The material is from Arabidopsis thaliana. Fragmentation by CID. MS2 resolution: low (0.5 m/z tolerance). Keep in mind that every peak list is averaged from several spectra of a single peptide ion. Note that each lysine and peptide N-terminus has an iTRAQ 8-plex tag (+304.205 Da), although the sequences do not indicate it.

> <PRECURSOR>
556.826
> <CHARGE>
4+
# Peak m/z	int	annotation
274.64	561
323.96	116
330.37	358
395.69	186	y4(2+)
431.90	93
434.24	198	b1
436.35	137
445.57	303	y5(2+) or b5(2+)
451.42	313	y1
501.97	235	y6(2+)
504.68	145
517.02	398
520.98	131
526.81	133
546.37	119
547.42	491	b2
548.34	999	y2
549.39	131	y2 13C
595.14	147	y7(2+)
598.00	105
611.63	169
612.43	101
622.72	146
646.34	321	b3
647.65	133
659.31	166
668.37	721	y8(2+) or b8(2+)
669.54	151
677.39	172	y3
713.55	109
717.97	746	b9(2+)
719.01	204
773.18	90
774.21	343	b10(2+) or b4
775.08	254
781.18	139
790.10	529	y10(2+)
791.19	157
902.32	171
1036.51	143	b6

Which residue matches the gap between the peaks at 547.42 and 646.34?
Observed 98.92, residue mass 99.07, matched to valine (V).

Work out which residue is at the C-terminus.
Residue: lysine (K).

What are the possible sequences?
{"ELVQDFWLVIEPK": 0.99}

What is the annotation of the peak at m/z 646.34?
m/z: 646.34 | Ion: b3 | Description: the first 3 residues (ELV), charge 1+

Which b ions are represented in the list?
b1, b2, b3, b6 and b9.

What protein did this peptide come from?
Protein YCF54, chloroplastic (YCF54, Q9LVM3), residues 108 to 120.